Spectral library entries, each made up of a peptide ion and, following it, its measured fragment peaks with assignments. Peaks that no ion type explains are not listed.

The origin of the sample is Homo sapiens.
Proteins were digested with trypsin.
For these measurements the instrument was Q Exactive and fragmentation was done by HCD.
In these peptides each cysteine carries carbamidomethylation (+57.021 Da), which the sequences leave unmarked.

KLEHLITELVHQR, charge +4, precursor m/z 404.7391
(158.093,23) <y1-NH3>, (175.119,100) <y1>, (220.622,33) <y3++>, (303.177,35) <y2>, (440.236,76) <y3>, (508.291,28) <b4>,
(539.309,38) <y4>, (652.391,33) <y5>
Conf.: firm

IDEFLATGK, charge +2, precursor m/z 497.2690
(74.061,4) <imm T>, (84.045,6) <imm E-H2O>, (84.082,14) <imm K-NH3>, (86.097,100) <imm L/I>, (88.040,3) <imm D>, (102.056,7) <imm E>,
(120.081,44) <imm F>, (129.103,20) <y1-H2O>, (130.087,9) <y1-NH3>, (147.113,13) <y1>, (155.082,3) <internal AT-H2O>, (173.093,2) <internal AT>,
(201.124,10) <a2>, (204.135,7) <y2>, (229.119,7) <b2>, (230.114,2) <internal ATG>, (233.166,2) <internal FL-CO>, (245.077,8) <internal DE>,
(249.123,7) <internal EF-CO>, (261.158,2) <internal FL>, (277.119,4) <internal EF>, (305.183,10) <y3>, (376.219,5) <y4>, (390.201,2) <internal EFL>,
(392.146,6) <internal DEF>, (489.304,4) <y5>, (636.370,2) <y6>
Conf.: firm

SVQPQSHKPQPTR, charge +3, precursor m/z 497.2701
(110.072,27) <imm H>, (159.113,100) <a2>, (175.119,16) <y1>, (187.108,19) <b2>, (197.103,8) <internal SH-CO>, (198.124,8) <internal QP-CO>,
(225.100,15) <internal SH>, (226.119,17) <internal QP>, (266.161,16) <internal HK>, (313.149,7) <internal PQS>, (353.196,10) <internal SHK>, (356.192,8) <y3-NH3>,
(373.221,15) <y3>, (530.790,8) <y9-H2O++>, (598.332,81) <y5>, (643.842,9) <y11-NH3++>, (726.426,25) <y6>, (863.482,20) <y7>,
(950.512,13) <y8>
Conf.: firm

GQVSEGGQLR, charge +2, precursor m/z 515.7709
(72.082,23) <imm V>, (84.045,12) <imm E-H2O>, (86.097,49) <imm L/I>, (101.072,10) <imm Q>, (102.056,13) <imm E>, (112.087,11) <imm R-NH3>,
(158.093,8) <a2>, (169.061,46) <b2-NH3>, (175.119,37) <y1>, (186.088,100) <b2>, (271.175,7) <y2-NH3>, (473.292,7) <y4>,
(530.306,35) <y5>, (659.346,12) <y6>, (746.379,55) <y7>, (845.444,21) <y8>
Conf.: firm